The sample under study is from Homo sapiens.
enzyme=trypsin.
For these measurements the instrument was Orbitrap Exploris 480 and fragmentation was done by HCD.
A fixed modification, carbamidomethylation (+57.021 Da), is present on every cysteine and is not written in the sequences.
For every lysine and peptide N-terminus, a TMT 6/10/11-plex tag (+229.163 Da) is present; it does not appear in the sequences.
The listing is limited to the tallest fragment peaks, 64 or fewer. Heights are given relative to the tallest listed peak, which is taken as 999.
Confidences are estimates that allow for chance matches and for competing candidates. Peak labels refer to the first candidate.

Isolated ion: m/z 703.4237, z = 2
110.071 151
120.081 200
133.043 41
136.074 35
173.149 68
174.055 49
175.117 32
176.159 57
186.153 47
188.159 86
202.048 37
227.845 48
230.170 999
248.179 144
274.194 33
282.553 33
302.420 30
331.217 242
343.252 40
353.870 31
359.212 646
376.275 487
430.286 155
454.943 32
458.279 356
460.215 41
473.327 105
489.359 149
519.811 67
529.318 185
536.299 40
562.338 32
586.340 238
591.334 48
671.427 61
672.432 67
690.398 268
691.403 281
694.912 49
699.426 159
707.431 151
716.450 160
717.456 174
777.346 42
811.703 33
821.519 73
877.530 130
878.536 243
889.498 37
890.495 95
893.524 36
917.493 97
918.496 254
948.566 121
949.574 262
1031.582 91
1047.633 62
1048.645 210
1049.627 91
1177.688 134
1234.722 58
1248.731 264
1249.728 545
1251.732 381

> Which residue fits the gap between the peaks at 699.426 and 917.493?
The separation is 218.067, consistent with tryptophan (W) with dioxidation at residue mass 218.069.

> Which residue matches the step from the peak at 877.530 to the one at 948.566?
The interval measures 71.036 and matches alanine (A), residue mass 71.037.

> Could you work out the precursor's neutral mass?
1404.833 Da, found by subtracting 1.00728 from the m/z and multiplying the difference by 2.

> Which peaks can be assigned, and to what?
376.28 → y1
489.36 → y2
707.43 → y3
877.53 → y5
948.57 → y6
1047.63 → y7
359.21 → b1
458.28 → b2
529.32 → b3
586.34 → b4
699.43 → b5
917.49 → b6
690.40 → y3-NH3
331.22 → a1
430.29 → a2
671.43 → a5
889.50 → a6
694.91 → parent-NH3++
460.22 → internal-AGLW(+31.99)
230.17 → cleaved tag

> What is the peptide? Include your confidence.
EVAGLW(+31.99)IK [highly likely]

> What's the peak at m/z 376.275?
m/z 376.275 is assigned as y1, that is, the last residue (K), charge 1+.